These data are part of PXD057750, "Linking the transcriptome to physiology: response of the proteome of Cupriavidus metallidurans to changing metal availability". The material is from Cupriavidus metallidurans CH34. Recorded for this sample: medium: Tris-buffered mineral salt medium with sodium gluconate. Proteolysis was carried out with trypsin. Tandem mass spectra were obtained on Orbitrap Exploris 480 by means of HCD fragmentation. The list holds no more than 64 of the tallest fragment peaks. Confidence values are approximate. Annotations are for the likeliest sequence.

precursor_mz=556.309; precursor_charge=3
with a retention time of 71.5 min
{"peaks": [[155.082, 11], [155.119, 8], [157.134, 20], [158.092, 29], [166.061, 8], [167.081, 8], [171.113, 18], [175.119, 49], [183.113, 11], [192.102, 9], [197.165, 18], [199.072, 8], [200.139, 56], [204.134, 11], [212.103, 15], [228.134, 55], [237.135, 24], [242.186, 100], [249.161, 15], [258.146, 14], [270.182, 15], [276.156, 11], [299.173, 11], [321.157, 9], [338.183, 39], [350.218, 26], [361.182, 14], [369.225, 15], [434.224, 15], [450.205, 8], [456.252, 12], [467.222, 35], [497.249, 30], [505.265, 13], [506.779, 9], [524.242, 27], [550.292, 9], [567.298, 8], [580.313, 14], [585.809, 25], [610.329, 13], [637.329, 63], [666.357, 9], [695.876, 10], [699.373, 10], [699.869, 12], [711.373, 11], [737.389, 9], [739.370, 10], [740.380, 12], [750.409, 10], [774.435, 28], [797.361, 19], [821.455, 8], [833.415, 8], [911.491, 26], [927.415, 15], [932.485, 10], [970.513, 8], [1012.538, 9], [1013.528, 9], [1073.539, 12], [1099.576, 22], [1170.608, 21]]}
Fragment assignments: 276.16 = y2 +EK, 434.22 = y4 +SA, 505.27 = y5 +A, 774.44 = y8 +GLV, 911.49 = y9 +H, 456.25 = y9(2+), 1012.54 = y10 +T, 506.78 = y10(2+), 1099.58 = y11 +S, 550.29 = y11(2+), 1170.61 = y12 +A, 585.81 = y12(2+), 699.37 = y14(2+) +NI, 270.18 = b2 +(+57.02)-VI, 258.15 = y2-H2O, 242.19 = a2, 299.17 = internal NIA, 699.87 = y14(2+) 13C
Best candidate: (+57.02)-VINIASTHGLVASAEK
Assignment confidence: 60%
Precursor neutral mass: 1665.905 Da